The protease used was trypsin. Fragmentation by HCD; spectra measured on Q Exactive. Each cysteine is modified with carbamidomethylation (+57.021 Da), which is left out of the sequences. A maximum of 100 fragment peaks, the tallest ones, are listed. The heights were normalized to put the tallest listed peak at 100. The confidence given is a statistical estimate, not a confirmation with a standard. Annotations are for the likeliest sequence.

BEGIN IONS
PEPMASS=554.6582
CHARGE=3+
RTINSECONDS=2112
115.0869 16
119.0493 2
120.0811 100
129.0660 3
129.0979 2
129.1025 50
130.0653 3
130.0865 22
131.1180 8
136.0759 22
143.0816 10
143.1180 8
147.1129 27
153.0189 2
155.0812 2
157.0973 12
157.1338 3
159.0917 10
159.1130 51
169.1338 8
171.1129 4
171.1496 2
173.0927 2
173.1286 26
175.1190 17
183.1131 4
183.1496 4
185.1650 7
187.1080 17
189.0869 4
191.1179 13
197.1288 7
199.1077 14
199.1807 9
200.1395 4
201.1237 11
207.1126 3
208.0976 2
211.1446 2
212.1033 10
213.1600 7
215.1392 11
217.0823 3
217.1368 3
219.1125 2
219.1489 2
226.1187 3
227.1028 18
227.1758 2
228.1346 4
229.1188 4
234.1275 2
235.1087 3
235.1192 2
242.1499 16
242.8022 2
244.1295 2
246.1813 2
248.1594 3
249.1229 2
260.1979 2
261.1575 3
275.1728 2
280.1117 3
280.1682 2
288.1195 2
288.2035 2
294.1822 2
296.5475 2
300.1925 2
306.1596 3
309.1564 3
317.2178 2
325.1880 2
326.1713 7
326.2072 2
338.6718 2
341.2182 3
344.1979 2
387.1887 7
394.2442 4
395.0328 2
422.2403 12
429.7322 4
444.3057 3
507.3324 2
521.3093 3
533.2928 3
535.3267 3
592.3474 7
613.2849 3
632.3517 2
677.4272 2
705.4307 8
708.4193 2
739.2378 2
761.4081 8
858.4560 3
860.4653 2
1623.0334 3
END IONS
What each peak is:
147.1129  y1 +K
246.1813  y2 +V
317.2178  y3 +A
159.1130  y3(2+)
533.2928  y5 +TD
761.4081  y7 +EV
858.4560  y8 +P
429.7322  y8(2+)
211.1446  b2 +LP
422.2403  b4 +PN
535.3267  b5 +I
705.4307  b7 +VA
129.1025  y1-H2O
130.0865  y1-NH3
300.1925  y3-NH3
183.1496  a2
394.2442  a4
507.3324  a5
288.1195  int(TDA)
309.1564  int(PPN)
325.1880  int(PNI)
326.1713  int(VPE)
387.1887  int(VTDA)
521.3093  int(PPNIV)
592.3474  int(PPNIVA)
613.2849  int(PEVTDA)
First choice: LPPNIVAVPEVTDAVK (prob. 0.99)
Modified residues: none
Molecular formula: C76H128N18O23
Theoretical neutral mass: 1660.9400 Da
Error: +7.7 ppm
Explained intensity: 33%
Backbone bonds with an ion: 10 of 15
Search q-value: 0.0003
Residues whose order the peaks leave open: L1-P2, P3-N4, V6-A7, E10-V11, T12-D13